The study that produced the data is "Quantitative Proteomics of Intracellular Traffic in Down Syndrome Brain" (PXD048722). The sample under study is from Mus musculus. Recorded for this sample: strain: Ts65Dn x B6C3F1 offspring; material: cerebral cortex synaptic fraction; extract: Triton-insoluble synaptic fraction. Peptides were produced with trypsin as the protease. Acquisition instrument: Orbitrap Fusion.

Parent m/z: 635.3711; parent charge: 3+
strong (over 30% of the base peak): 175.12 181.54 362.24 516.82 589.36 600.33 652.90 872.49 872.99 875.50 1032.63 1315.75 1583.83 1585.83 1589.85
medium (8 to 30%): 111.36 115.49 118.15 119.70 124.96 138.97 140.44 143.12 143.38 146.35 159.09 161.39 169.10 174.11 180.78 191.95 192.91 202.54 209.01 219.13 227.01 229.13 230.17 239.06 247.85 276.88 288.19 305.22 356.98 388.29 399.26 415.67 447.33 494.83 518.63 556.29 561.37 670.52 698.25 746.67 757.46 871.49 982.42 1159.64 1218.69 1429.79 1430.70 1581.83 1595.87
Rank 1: (tmtpro)-GINPADK(tmtpro)PAWAR - 0.99
Modified residues: a TMTpro tag on the N-terminus and a TMTpro tag on K7; Chemical formula: C74[13C]14H140N20[15N]4O22; Precursor mass error: -0.5 ppm; Matched intensity: 38%; Cleavages seen: 8 of 11; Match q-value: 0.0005; Protein match: Misshapen-like kinase 1 (Mink1, Q9JM52); Location: 512-523; Order not fixed by the main ion series: P8-A11
Assigned peaks:
175.12 → y1 +R
600.33 → y5
1032.63 → y6 +K(tmtpro)
516.82 → y6++
1218.69 → y8 +AD
1315.75 → y9 +P
1429.79 → y10 +N
362.24 → b1 +(tmtpro)-G
589.36 → b3 +IN
757.46 → b5 +PA
872.49 → b6 +D
652.90 → b7++ +K(tmtpro)
229.13 → y2-NH3
447.33 → a2
561.37 → a3
159.09 → imm(W)
305.22 → tag ion